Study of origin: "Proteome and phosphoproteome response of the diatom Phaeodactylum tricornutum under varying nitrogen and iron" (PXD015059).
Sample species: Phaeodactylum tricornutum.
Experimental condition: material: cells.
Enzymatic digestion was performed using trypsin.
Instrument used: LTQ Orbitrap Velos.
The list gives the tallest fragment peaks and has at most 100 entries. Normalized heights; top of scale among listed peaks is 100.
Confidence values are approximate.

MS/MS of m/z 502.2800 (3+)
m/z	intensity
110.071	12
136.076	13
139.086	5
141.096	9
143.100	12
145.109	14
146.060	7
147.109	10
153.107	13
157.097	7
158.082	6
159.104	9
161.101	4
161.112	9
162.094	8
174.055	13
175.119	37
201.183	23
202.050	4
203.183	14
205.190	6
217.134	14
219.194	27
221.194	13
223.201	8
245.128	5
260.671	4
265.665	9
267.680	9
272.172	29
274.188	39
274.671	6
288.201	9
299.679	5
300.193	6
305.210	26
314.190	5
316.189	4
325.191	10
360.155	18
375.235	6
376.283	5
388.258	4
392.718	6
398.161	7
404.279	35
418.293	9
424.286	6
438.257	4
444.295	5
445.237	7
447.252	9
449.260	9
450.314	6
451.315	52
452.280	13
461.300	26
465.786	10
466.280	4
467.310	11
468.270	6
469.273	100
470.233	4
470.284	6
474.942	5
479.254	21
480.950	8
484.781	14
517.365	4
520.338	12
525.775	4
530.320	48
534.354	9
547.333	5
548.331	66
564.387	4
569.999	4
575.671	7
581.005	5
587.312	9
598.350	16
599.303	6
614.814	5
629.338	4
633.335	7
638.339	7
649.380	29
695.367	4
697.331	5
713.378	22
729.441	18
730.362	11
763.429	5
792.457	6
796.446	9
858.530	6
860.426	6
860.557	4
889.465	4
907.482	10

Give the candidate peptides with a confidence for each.
[iTRAQ8plex]-VGSPFDM[Oxidation]K[iTRAQ8plex] (secure)

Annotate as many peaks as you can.
y2-CH4SO++ = 267.68 | y2++ = 299.68 | whole tag = 305.21 | internal-PFD = 360.16 | a1 = 376.28 | b1 = 404.28 | y5-CH4SO++ = 447.25 | y1 = 451.32 | b2 = 461.30 | y5++ = 479.25 | a3 = 520.34 | b3-H2O = 530.32 | y2-CH4SO = 534.35 | b3 = 548.33 | y2 = 598.35 | y3-CH4SO = 649.38 | y3-H2O = 695.37 | y3 = 713.38 | b5 = 792.46 | y4-CH4SO = 796.45 | b6-H2O = 889.47 | b6 = 907.48